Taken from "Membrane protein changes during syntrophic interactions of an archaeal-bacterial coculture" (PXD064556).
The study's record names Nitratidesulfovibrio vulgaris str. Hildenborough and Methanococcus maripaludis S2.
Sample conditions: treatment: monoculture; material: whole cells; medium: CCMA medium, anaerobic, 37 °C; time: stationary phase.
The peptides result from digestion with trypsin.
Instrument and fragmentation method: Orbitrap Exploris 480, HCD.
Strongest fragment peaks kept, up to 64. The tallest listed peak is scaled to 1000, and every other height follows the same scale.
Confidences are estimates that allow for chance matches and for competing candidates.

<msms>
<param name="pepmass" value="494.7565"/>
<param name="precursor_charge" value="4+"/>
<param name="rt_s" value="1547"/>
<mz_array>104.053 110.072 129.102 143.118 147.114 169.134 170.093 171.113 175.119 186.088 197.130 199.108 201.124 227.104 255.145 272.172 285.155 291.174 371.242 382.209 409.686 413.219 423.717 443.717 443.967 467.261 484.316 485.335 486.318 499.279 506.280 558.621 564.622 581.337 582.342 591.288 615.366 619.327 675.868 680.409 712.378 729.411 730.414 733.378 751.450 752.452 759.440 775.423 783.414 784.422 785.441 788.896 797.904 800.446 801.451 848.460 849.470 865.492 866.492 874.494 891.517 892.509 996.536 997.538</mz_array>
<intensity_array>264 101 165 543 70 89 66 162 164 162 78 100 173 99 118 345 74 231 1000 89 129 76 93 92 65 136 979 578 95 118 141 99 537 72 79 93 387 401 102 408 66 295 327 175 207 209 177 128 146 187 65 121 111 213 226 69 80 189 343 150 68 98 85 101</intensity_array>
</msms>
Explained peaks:
ion	m/z
y1 +K	147.114
y6	775.423
y7 +V	874.494
y8(2+) +H	506.280
y10(2+) +PE	619.327
y10(3+)	413.219
y11(2+) +L	675.868
y12(2+) +D	733.378
y13(2+) +E	797.904
y14(3+) +P	564.622
y14(4+)	423.717
b2 +GL	171.113
b3 +N	285.155
b4 +P	382.209
y1-H2O	129.102
y13-H2O(2+)	788.896
a2	143.118
immonium H	110.072
Possible peptides:
* GLNPEDLPEHVEELKEK (almost certain, 99%)
PTMs: none
Molecular formula: C86H138N22O31
Theoretical neutral mass: 1974.9898 Da
Mass error: +3.6 ppm
Matched intensity: 26%
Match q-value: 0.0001
Species: Methanococcus maripaludis
Order not fixed by the main ion series: G1-L2, P8-E9, E12-E16
Probably mixed in: KQNLPVANMIVPR/3 at m/z 493.96, with y1 175.119, y2 272.172, y3 371.242, y5 615.366, b6 680.409, y6 729.411, b7 751.450, y7 800.446, b8 865.492, b9 996.536